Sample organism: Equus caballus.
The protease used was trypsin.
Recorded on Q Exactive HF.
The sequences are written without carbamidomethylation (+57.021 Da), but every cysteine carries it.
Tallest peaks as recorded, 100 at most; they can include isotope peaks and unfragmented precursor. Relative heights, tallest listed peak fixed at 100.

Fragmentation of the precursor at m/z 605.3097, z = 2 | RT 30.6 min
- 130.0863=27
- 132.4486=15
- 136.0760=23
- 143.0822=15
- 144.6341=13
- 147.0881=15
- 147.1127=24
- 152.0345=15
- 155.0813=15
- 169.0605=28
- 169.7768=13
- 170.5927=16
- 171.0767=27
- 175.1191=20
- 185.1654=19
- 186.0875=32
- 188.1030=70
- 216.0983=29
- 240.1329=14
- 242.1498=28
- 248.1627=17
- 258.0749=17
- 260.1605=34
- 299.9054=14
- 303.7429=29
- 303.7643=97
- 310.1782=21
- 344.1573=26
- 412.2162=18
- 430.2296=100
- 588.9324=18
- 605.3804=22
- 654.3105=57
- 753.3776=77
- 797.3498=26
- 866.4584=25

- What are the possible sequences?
  NTQIVSDAAYK, 99%

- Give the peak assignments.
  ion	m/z
y1-NH3	130.0863
imm Y	136.0760
y1	147.1127
a2	188.1030
b2	216.0983
y2	310.1782
b3	344.1573
y6	654.3105
y7	753.3776
y8	866.4584

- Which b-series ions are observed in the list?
  b2 and b3.

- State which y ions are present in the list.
  y1, y2, y6, y7 and y8.

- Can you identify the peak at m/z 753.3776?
  The ion y7 gives the peak at m/z 753.3776; it corresponds to the last 7 residues (VSDAAYK), charge 1+.